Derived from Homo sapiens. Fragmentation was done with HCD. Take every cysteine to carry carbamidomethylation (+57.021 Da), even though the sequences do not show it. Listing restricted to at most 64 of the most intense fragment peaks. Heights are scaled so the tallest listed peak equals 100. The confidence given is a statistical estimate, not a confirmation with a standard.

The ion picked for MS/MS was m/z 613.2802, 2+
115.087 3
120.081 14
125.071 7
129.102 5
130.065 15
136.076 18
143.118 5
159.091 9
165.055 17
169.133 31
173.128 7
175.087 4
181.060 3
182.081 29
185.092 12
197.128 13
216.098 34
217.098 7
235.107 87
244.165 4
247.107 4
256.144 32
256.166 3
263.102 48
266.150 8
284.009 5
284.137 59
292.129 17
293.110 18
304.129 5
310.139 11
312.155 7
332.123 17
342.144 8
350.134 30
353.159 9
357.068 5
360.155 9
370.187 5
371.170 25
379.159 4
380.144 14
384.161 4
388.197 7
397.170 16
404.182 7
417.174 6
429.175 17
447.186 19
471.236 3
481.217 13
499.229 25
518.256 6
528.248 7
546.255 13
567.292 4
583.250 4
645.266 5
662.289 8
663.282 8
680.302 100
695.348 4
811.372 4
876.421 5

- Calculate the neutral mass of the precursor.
  The calculation (m/z − 1.00728) × 2 returns 1224.546 Da.

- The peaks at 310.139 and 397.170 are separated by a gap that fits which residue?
  With a residue mass of 87.032, serine (S) matches the gap of 87.031.

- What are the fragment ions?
  y5: 680.302
a2: 235.107
internal-PW: 284.137
b2: 263.102
internal-SQ: 216.098
internal-PW-CO: 256.144
internal-PV-CO: 169.133
b3: 350.134
y1: 182.081
internal-PWS: 371.170
internal-PWSQ: 499.229
b4: 447.186
y2-NH3: 293.110
imm(Y): 136.076
y2-H2O: 292.129
b3-H2O: 332.123
b4-H2O: 429.175
y3: 397.170
imm(F): 120.081
y3-NH3: 380.144
b5: 546.255
internal-PV: 197.128
internal-SP: 185.092
y2: 310.139
internal-PWS-H2O: 353.159
imm(W): 159.091
y5-NH3: 663.282
y5-H2O: 662.289
b5-H2O: 528.248
internal-SQ iso1: 217.098
a5: 518.256
y7: 876.421
y3-H2O: 379.159
y4: 583.250
b7-H2O: 811.372
internal-PVPWS: 567.292
internal-PVPWSQ: 695.348

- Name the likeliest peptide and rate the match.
  1. DFSPVPWSQY (almost certain, 99%)